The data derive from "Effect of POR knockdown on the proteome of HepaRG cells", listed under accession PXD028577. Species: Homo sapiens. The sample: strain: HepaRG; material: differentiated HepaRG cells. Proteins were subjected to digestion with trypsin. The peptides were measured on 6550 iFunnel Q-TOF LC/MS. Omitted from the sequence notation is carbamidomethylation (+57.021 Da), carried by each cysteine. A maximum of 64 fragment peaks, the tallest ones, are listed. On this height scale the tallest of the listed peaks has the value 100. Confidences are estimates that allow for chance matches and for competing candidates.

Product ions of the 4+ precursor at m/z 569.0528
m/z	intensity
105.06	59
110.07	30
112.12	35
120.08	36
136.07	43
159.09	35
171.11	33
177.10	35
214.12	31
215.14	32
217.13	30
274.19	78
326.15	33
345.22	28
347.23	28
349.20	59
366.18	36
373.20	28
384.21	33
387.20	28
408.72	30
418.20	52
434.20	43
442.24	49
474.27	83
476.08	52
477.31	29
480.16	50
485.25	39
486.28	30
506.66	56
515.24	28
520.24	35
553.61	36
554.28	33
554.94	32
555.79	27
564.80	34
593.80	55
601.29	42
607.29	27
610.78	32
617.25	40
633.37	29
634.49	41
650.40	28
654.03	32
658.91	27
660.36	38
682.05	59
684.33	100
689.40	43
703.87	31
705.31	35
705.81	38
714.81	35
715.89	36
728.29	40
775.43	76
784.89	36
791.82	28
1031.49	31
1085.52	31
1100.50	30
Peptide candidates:
- FVTHVSDWGALATISTLEAVR | strong
Formula: C103H161N27O31
Calculated monoisotopic mass: 2272.1852 Da
Error: -1.4 ppm
Intensity explained: 26%
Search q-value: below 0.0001
Source protein: Protein CREG1 (CREG1, O75629)
Organism: Homo sapiens
Residues the ladder does not order: F1-H4, V5-G9, A12-I14, S15-L17, V20-R21
Marked peaks:
105.06	59	none
110.07	30	H immonium
112.12	35	none
120.08	36	F immonium
136.07	43	none
159.09	35	W immonium
171.11	33	none
177.10	35	none
214.12	31	none
215.14	32	none
217.13	30	none
274.19	78	y2
326.15	33	none
345.22	28	y3
347.23	28	none
349.20	59	none
366.18	36	none
373.20	28	none
384.21	33	none
387.20	28	none
408.72	30	none
418.20	52	none
434.20	43	none
442.24	49	none
474.27	83	y4
476.08	52	none
477.31	29	none
480.16	50	none
485.25	39	b4
486.28	30	y9-H2O++
506.66	56	none
515.24	28	b9++
520.24	35	none
553.61	36	none
554.28	33	none
554.94	32	none
555.79	27	none
564.80	34	prec-NH3++++
593.80	55	none
601.29	42	none
607.29	27	b11++
610.78	32	none
617.25	40	none
633.37	29	none
634.49	41	none
650.40	28	none
654.03	32	none
658.91	27	none
660.36	38	none
682.05	59	none
684.33	100	b13-H2O++
689.40	43	none
703.87	31	none
705.31	35	none
705.81	38	none
714.81	35	none
715.89	36	none
728.29	40	none
775.43	76	y7
784.89	36	none
791.82	28	none
1031.49	31	none
1085.52	31	none
1100.50	30	b10